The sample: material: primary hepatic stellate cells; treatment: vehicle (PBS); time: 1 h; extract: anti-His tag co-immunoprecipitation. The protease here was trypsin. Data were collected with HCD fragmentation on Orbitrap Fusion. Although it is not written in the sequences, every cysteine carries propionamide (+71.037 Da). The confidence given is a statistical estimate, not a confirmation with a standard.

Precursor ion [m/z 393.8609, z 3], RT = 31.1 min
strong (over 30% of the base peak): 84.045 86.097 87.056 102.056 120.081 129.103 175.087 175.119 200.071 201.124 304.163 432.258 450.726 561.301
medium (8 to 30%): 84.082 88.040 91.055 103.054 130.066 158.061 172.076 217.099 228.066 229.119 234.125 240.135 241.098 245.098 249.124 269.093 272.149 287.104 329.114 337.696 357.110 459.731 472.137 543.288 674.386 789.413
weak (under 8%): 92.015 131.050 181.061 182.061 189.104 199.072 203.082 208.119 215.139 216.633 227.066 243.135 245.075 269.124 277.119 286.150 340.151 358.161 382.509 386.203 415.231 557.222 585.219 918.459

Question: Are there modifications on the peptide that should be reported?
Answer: Negative.

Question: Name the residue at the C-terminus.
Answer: R, that is, arginine.

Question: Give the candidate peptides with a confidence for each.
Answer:
1. NFEDLEKER (prob. 0.99)

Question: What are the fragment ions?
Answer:
m/z 84.05: imm E-H2O
m/z 84.08: imm K-NH3
m/z 86.10: imm L/I
m/z 87.06: a1
m/z 88.04: imm D
m/z 102.06: imm E
m/z 120.08: imm F
m/z 175.12: y1
m/z 201.12: int(DL-CO)
m/z 208.12: y3-NH3 2+
m/z 215.14: int(LE-CO)
m/z 216.63: y3 2+
m/z 229.12: int(DL)
m/z 234.13: a2
m/z 243.14: int(LE)
m/z 249.12: int(FE-CO)
m/z 272.15: y4-H2O 2+
m/z 277.12: int(FE)
m/z 286.15: y2-H2O
m/z 304.16: y2
m/z 337.70: y5 2+
m/z 340.15: int(EDL-H2O)
m/z 358.16: int(EDL)
m/z 386.20: y6-H2O 2+
m/z 415.23: y3-NH3
m/z 432.26: y3
m/z 450.73: y7-H2O 2+
m/z 459.73: y7 2+
m/z 543.29: y4-H2O
m/z 561.30: y4
m/z 674.39: y5
m/z 789.41: y6
m/z 918.46: y7